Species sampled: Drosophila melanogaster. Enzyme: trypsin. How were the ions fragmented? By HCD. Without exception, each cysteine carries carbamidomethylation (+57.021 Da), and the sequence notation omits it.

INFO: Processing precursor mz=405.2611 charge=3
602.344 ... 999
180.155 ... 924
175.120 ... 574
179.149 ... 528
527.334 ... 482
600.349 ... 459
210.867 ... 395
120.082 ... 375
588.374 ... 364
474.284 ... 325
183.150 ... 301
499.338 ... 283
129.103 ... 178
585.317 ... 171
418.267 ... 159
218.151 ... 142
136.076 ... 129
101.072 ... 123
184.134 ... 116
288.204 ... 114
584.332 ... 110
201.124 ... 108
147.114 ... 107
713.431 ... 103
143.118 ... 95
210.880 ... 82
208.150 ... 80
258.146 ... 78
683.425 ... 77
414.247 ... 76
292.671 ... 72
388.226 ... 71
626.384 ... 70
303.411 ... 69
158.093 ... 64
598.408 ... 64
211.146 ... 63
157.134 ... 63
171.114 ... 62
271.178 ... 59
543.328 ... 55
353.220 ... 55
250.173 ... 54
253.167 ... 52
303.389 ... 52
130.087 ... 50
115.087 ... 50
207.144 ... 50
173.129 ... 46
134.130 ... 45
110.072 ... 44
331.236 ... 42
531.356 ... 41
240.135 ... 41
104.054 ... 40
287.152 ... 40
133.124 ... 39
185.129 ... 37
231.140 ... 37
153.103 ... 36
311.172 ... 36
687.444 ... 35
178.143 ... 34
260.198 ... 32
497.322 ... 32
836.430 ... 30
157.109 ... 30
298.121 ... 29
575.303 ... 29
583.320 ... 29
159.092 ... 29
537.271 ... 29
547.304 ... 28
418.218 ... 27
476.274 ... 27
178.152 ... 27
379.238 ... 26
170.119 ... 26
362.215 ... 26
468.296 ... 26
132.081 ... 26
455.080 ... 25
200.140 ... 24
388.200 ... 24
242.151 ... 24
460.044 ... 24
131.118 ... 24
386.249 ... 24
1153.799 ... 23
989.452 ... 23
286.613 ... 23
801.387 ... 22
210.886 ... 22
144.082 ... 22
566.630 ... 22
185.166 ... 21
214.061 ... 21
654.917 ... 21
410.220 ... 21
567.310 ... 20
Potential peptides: {"LRGSLVGLSLAK": "99%"}
PTMs: none
Molecular formula: C54H100N16O15
Theoretical neutral mass: 1212.7554 Da
Precursor error: +5.0 ppm
Explained intensity: 21%
From protein: Complex I assembly factor Egm, mitochondrial (Egm, Q5U117)
Residues: 325-336
Organism: Drosophila melanogaster
Residues the ladder does not order: L1-S4
What each peak is: y1-H2O (129.103), y1-NH3 (130.087), y1 (147.114), y2-H2O (200.140), y2-NH3 (201.124), y2 (218.151), b2-NH3 (253.167), y3 (331.236), b4 (414.247), y4 (418.267), a5 (499.338), b5 (527.334), y5 (531.356), y6 (588.374), b7 (683.425), y7 (687.444)